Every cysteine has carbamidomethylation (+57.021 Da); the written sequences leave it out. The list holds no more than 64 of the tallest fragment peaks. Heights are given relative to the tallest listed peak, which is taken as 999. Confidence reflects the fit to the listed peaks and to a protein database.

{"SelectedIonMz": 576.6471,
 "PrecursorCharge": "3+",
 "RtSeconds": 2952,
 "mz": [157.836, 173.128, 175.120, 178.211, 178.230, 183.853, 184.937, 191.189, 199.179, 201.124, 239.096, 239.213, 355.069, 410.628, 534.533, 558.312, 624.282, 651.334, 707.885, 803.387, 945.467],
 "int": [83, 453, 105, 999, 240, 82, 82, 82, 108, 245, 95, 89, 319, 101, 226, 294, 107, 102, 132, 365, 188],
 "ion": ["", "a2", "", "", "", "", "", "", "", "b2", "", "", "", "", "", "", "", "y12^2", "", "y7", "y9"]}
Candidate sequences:
#1 TVIIGGK(gg)AAPGYHMAK - probable
Modifications: a diglycine remnant of ubiquitin on K7 | Chemical formula: C77H126N22O21S | Intensity explained: 30% | Bonds covered: 4 of 15 | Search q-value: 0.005 | Protein match: Glycogen phosphorylase, liver form (PYGL, P06737) | Residues: 603-618 | Species: Homo sapiens | Observed mass: 1726.919 Da

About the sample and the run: Taxonomy: Homo sapiens. The peptides result from digestion with trypsin. Measured on Orbitrap Fusion Lumos (HCD).